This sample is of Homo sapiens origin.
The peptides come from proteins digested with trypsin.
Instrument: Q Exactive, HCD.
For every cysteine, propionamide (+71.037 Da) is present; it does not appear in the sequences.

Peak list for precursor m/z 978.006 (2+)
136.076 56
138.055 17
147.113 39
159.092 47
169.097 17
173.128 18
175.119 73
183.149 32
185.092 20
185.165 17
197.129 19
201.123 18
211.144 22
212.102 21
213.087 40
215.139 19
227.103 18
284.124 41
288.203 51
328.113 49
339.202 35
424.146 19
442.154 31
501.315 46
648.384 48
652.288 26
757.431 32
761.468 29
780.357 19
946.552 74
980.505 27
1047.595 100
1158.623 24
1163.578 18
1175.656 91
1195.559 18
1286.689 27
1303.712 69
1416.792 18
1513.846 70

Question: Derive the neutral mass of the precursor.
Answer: 1953.997 Da; that is (m/z − 1.00728) times 2.

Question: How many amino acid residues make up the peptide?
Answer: The peptide has 19 residues.

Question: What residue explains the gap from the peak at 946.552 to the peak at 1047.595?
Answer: The gap comes to 101.043. The residue that fits is threonine (T), residue mass 101.048.

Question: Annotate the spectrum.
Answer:
y1: 175.12
internal-PL-CO: 183.15
internal-PD-CO: 185.09
internal-PL: 211.14
b3: 212.10
internal-PD: 213.09
internal-PDD: 328.11
internal-PLQ: 339.20
b5-H2O: 424.15
b5: 442.15
y5: 501.32
y6: 648.38
b7: 652.29
y14^2: 757.43
y7: 761.47
b8: 780.36
y9: 946.55
y10: 1047.60
y11-NH3: 1158.62
y11: 1175.66
y12-NH3: 1286.69
y12: 1303.71
y13: 1416.79
y14: 1513.85

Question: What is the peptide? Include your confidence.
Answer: GGPDDPLQQTGQLFGGLVR, 99%

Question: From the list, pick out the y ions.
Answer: y1, y5, y6, y7, y9, y10, y11, y12, y13 and y14.